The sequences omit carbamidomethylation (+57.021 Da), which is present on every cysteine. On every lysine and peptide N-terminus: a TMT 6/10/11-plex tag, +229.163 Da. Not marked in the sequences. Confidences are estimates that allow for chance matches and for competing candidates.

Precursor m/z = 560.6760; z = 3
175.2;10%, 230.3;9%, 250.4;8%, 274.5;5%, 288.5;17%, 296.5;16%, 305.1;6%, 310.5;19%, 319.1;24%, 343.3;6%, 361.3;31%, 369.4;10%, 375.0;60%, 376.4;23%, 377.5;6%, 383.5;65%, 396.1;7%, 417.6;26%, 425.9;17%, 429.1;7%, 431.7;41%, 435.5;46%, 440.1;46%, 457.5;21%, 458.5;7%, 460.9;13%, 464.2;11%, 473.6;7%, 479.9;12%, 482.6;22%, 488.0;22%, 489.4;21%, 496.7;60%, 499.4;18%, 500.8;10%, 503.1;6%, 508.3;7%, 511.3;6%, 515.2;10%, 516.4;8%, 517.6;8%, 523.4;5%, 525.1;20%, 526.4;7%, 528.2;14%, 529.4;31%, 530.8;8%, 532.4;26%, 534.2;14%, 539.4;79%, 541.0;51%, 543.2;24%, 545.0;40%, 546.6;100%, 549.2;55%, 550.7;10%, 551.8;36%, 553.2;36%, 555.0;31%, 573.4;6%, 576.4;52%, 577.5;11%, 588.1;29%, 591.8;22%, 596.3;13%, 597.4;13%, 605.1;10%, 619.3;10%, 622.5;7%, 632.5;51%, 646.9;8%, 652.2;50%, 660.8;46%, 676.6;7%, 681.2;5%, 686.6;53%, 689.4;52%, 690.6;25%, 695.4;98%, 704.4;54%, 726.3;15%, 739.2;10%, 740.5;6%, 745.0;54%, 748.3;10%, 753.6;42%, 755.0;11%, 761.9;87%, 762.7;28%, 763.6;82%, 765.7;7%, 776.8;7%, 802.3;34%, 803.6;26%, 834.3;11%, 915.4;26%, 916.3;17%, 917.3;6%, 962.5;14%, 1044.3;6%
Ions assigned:
  175.2 y1
  361.3 y3
  489.4 y4
  576.4 y5
  689.4 y6
  802.3 y7
  915.4 y8
  591.8 y10^2
  343.3 b1
  499.4 b2
  250.4 b2^2
  383.5 b4^2
  440.1 b5^2
  496.7 b6^2
  553.2 b7^2
  596.3 b8^2
  704.4 b10^2
  753.6 b11^2
  619.3 b3-17
  555.0 precursor-18^3
  577.5 y5 13C
  690.6 y6 13C
  916.3 y8 13C
Best match: LRHEILLSQSVR
Posterior probability: 99%
Theoretical neutral mass: 1679.0045 Da; Error: +1.0 ppm; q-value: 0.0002; Protein match: Delta-1-pyrroline-5-carboxylate synthase (ALDH18A1, P54886); Protein's organism: Homo sapiens

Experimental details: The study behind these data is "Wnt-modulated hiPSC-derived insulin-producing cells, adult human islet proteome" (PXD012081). The biological material was derived from Homo sapiens. Sample conditions: run type: fraction series; material: hiPSC-derived pancreatic endocrine cells and adult pancreatic islets (mixed in TMT pool); extract: basic pH reversed-phase peptide fraction. The peptides come from proteins digested with trypsin. Mass spectrometer: Orbitrap Fusion. Fragmentation method: CID. Fragment tolerance: 0.5 m/z.